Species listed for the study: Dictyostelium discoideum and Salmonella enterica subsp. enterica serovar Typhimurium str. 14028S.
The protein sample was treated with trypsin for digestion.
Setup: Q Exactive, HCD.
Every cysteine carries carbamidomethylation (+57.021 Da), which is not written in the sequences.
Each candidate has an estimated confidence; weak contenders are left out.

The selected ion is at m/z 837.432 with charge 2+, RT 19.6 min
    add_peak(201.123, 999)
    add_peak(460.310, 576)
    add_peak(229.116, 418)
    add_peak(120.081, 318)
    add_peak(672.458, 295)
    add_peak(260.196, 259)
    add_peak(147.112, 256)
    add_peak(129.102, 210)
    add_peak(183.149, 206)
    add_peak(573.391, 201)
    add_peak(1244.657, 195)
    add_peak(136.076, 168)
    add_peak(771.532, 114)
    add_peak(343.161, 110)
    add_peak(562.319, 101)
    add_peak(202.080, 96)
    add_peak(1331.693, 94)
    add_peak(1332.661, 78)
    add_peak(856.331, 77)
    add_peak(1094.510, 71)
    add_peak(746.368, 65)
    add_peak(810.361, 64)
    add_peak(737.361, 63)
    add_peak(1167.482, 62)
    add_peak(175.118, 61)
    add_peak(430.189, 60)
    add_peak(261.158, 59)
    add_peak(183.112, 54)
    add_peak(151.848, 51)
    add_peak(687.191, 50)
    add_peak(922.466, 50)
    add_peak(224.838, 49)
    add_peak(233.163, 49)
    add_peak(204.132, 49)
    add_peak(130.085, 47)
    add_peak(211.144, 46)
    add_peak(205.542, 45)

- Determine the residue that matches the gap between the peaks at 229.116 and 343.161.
  gap=114.045; residue=asparagine (N); residue mass=114.043

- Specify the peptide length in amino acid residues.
  It contains 15 residues.

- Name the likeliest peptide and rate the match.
  DLNSDDNEVVISILK
How sure: confident
Close rivals: -

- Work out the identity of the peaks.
  129.102: y1-H2O, 130.085: y1-NH3, 147.112: y1, 201.123: a2, 202.080: NS internal, 229.116: b2, 260.196: y2, 343.161: b3, 430.189: b4, 460.310: y4, 573.391: y5, 672.458: y6, 771.532: y7, 1244.657: y11, 1331.693: y12

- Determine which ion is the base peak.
  m/z 201.123 is assigned as a2, that is, the first 2 residues (DL), charge 1+, minus CO.